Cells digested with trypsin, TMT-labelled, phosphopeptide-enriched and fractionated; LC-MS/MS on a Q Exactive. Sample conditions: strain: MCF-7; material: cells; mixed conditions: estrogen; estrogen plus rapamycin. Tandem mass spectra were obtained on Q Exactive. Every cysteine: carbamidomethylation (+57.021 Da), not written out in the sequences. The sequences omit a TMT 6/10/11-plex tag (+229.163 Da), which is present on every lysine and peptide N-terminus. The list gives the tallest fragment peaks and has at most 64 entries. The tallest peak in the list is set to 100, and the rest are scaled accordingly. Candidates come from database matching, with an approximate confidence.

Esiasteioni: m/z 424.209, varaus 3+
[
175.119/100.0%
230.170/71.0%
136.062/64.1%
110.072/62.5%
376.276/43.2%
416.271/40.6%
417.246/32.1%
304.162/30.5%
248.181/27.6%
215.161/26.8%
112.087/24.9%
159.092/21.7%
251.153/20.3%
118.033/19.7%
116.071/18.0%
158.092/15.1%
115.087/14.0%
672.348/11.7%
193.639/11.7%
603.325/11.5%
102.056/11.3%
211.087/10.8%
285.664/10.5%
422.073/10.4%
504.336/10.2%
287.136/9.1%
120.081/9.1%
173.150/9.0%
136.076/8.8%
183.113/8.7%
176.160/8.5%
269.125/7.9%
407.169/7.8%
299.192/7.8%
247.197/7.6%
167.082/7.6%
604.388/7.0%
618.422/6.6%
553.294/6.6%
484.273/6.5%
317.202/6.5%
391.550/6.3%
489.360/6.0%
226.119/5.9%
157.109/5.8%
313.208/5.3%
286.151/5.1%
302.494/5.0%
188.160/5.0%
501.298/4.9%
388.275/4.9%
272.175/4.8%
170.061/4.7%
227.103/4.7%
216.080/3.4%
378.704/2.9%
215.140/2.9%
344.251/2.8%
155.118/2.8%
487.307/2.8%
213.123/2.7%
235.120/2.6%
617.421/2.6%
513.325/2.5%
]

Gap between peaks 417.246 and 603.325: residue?
Subtraction gives 186.079, which matches the residue mass of tryptophan (W) (186.079).

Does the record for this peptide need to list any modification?
Yes, the peptide has phosphorylation on S3.

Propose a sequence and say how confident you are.
  RDS(ph)WIER	secure, 99%

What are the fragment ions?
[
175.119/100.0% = y1
230.170/71.0% = whole tag
136.062/64.1% = n/a
110.072/62.5% = n/a
376.276/43.2% = n/a
416.271/40.6% = n/a
417.246/32.1% = y3
304.162/30.5% = y2
248.181/27.6% = n/a
215.161/26.8% = n/a
112.087/24.9% = imm(R-NH3)
159.092/21.7% = imm(W)
251.153/20.3% = b2²⁺
118.033/19.7% = n/a
116.071/18.0% = n/a
158.092/15.1% = y1-NH3
115.087/14.0% = n/a
672.348/11.7% = y5-H3PO4
193.639/11.7% = b1²⁺
603.325/11.5% = y4
102.056/11.3% = imm(E)
211.087/10.8% = n/a
285.664/10.5% = b3-H3PO4²⁺
422.073/10.4% = n/a
504.336/10.2% = n/a
287.136/9.1% = y2-NH3
120.081/9.1% = n/a
173.150/9.0% = n/a
136.076/8.8% = n/a
183.113/8.7% = n/a
176.160/8.5% = n/a
269.125/7.9% = n/a
407.169/7.8% = n/a
299.192/7.8% = n/a
247.197/7.6% = n/a
167.082/7.6% = n/a
604.388/7.0% = n/a
618.422/6.6% = n/a
553.294/6.6% = n/a
484.273/6.5% = b2-NH3
317.202/6.5% = n/a
391.550/6.3% = parent-H3PO4³⁺
489.360/6.0% = n/a
226.119/5.9% = n/a
157.109/5.8% = y1-H2O
313.208/5.3% = n/a
286.151/5.1% = y2-H2O
302.494/5.0% = n/a
188.160/5.0% = n/a
501.298/4.9% = b2
388.275/4.9% = n/a
272.175/4.8% = n/a
170.061/4.7% = n/a
227.103/4.7% = n/a
216.080/3.4% = n/a
378.704/2.9% = b4-H3PO4²⁺
215.140/2.9% = n/a
344.251/2.8% = n/a
155.118/2.8% = n/a
487.307/2.8% = n/a
213.123/2.7% = n/a
235.120/2.6% = n/a
617.421/2.6% = n/a
513.325/2.5% = n/a
]

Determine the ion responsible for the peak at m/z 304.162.
The ion y2 accounts for m/z 304.162: the last 2 residues (ER), charge 1+.

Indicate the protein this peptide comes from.
Disks large-associated protein 3 (DLGAP3, O95886), residues 771 to 777.